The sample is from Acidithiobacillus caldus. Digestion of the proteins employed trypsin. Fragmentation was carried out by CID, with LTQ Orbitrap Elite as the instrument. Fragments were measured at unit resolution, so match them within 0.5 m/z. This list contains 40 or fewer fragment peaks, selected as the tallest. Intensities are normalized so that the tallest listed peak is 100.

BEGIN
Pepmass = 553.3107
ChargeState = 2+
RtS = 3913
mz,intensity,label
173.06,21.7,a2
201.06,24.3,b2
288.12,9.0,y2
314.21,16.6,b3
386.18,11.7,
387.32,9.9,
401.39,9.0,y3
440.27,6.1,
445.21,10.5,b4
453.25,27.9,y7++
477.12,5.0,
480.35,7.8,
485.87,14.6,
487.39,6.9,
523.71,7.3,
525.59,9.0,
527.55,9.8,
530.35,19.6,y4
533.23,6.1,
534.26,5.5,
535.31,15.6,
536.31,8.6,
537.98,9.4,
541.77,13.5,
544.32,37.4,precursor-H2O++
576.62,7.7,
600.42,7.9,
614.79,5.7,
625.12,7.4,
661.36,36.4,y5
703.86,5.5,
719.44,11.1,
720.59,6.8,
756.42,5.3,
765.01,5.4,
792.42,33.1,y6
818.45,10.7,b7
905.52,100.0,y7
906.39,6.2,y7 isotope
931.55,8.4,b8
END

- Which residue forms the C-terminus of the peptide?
  The residue is arginine (R).

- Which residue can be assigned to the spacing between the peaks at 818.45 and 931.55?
  Observed 113.10, residue mass 113.08, matched to leucine or isoleucine (L/I).

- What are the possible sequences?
  TVLMMELIR - 0.99